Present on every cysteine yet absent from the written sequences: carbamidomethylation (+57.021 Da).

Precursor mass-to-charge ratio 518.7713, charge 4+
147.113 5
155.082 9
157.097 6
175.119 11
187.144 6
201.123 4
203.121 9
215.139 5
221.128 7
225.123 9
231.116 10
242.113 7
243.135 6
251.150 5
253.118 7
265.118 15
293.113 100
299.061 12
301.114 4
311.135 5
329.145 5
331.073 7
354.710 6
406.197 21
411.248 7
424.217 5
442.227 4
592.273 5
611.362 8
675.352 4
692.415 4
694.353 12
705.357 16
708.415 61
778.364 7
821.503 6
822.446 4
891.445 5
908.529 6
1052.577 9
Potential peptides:
- YKDANIMSPGSSLPSLHVR | very high
Elemental formula: C90H146N26O28S
Calculated mass: 2071.0521 Da
Intensity explained: 36%
From protein: Adenomatous polyposis coli protein (Apc, Q61315)
Organism: Mus musculus
Ion assignments: [(175.12, "y1"), (411.25, "y3"), (611.36, "y5"), (708.42, "y6"), (354.71, "y6 2+"), (821.50, "y7"), (908.53, "y8"), (1052.58, "y10"), (592.27, "b5"), (705.36, "b6"), (675.35, "y13-H2O 2+"), (242.11, "int. SPG"), (301.11, "int. DAN"), (329.15, "int. SPGS"), (442.23, "int. PGSSL")]

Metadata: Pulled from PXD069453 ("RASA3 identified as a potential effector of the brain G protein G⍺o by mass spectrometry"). Sample species: Mus musculus. Experimental condition: material: whole brain lysate immunoprecipitate; treatment: control IgG IP; extract: gel plug in-gel tryptic digest. Peptides were produced with trypsin as the protease. Mass spectrometer used: Q Exactive Plus.